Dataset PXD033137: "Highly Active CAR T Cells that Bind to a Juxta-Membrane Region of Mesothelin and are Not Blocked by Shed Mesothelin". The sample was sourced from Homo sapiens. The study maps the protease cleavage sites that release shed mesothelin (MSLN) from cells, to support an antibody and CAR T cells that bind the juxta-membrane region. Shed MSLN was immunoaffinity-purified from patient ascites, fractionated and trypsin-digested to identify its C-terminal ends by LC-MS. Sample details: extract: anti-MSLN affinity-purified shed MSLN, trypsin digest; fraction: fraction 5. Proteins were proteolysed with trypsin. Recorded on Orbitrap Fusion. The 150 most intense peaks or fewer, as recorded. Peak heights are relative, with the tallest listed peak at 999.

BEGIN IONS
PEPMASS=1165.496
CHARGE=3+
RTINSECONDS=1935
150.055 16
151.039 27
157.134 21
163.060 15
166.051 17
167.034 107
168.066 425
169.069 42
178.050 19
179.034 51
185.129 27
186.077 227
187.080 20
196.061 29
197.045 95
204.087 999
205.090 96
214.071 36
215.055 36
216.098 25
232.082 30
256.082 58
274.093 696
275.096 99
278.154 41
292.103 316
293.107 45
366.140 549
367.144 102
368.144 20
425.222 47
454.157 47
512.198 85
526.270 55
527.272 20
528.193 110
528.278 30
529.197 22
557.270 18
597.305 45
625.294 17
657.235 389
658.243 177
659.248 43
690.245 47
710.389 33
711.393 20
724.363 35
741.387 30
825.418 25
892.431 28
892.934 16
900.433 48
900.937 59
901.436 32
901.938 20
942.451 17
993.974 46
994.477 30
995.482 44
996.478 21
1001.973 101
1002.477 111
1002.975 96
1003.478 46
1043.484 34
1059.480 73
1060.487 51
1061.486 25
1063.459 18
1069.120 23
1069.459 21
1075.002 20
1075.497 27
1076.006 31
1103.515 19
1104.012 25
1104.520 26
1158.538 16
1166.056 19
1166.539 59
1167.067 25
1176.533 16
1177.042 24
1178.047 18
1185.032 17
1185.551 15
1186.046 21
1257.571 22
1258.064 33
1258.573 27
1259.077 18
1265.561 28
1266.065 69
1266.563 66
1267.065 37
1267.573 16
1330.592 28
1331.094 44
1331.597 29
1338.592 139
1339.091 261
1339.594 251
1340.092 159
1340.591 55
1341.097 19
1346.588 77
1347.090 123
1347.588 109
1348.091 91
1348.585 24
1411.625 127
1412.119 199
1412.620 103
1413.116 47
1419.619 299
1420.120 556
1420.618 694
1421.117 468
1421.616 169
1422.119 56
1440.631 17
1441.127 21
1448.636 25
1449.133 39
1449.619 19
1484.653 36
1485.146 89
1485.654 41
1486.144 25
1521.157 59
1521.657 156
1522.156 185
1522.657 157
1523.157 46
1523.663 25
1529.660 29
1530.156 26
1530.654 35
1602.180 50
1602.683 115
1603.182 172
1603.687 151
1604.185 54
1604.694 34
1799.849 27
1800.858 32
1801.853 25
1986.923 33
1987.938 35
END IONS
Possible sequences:
- ALSQQN[Glycan:HexNAc3Hex4Fuc1NeuAc1]VSM[Oxidation]DLATFMK: 90%
Mods: an N-glycan of composition HexNAc3Hex4Fuc1NeuAc1 on N6 and oxidation on M9 | Formula: C141H232N24O73S2 | Theoretical neutral mass: 3493.4621 Da | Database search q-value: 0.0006 | Species: Homo sapiens | Order not shown by the fragments: A1-L2, S3-Q5, N6-V7, S8-M9, M15-K16
Assigned peaks:
157.134  a2
168.066  HexNAc-2H2O oxonium
169.069  HexNAc-2H2O oxonium iso1
185.129  b2
186.077  HexNAc-H2O oxonium
187.080  HexNAc-H2O oxonium iso1
204.087  HexNAc oxonium
205.090  HexNAc oxonium iso1
216.098  internal-SQ
274.093  NeuAc-H2O oxonium
275.096  NeuAc-H2O oxonium iso1
278.154  y2
292.103  NeuAc oxonium
293.107  NeuAc oxonium iso1
366.140  HexHexNAc oxonium
367.144  HexHexNAc oxonium iso1
368.144  HexHexNAc oxonium iso2
425.222  y3
512.198  HexHexNAcFuc oxonium
526.270  y4
527.272  y4 iso1
528.193  Hex2HexNAc oxonium
528.278  b5
529.197  Hex2HexNAc oxonium iso1
597.305  y5
625.294  b6-NH3
657.235  HexHexNAcNeuAc oxonium
658.243  HexHexNAcNeuAc oxonium iso1
659.248  HexHexNAcNeuAc oxonium iso2
710.389  y6
711.393  y6 iso1
724.363  b7-NH3
741.387  b7
825.418  y7
900.433  Y0²⁺
900.937  Y0²⁺ iso1
901.436  Y0²⁺ iso2
901.938  Y0²⁺ iso3
995.482  y9-CH4SO
996.478  y9-CH4SO iso1
1001.973  Y1²⁺
1002.477  Y1²⁺ iso1
1002.975  Y1²⁺ iso2
1003.478  Y1²⁺ iso3
1059.480  y9
1060.487  y9 iso1
1061.486  y9 iso2
1075.002  Y1+Fuc²⁺
1075.497  Y1+Fuc²⁺ iso1
1076.006  Y1+Fuc²⁺ iso2
1103.515  Y2²⁺
1104.012  Y2²⁺ iso1
1104.520  Y2²⁺ iso2
1176.533  Y2+Fuc²⁺
1177.042  Y2+Fuc²⁺ iso1
1185.551  b11-H2O
1257.571  b12-NH3
1258.573  b12-NH3 iso1
1265.561  Y4²⁺
1266.065  Y4²⁺ iso1
1266.563  Y4²⁺ iso2
1267.065  Y4²⁺ iso3
1346.588  Y5²⁺
1347.090  Y5²⁺ iso1
1347.588  Y5²⁺ iso2
1348.091  Y5²⁺ iso3
1799.849  Y0
1800.858  Y0 iso1
1801.853  Y0 iso2